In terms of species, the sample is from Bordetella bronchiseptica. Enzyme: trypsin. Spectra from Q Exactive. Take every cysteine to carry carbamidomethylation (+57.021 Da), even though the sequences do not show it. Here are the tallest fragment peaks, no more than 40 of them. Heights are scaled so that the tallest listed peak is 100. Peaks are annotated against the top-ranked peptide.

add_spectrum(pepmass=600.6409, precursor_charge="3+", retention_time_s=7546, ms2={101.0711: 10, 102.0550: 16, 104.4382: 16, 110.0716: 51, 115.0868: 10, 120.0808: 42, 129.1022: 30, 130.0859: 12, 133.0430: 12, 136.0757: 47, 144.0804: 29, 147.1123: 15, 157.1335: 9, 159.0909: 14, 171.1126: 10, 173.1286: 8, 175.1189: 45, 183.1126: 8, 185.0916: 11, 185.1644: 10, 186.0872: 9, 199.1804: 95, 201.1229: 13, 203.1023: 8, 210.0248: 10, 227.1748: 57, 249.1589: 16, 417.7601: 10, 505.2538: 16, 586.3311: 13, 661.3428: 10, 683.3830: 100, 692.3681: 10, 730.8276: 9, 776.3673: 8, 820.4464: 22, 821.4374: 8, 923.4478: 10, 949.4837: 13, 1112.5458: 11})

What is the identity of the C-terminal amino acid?
Arginine (R)

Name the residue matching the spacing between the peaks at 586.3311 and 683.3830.
The peaks are 97.0519 apart, matching proline (P) with residue mass 97.0528.

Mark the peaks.
y1 175.12 | y6 586.33 | y7 683.38 | y8 820.45 | y9 949.48 | y10 1112.55 | y13²⁺ 730.83 | b2 227.17 | a2 199.18 | int(LS-CO) 173.13 | int(LS-H2O) 183.11 | int(LS) 201.12 | imm. E 102.06 | imm. H 110.07 | imm. C(cam) 133.04 | imm. Y 136.08

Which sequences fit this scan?
LLLSTCYEHPGPASVR (0.99)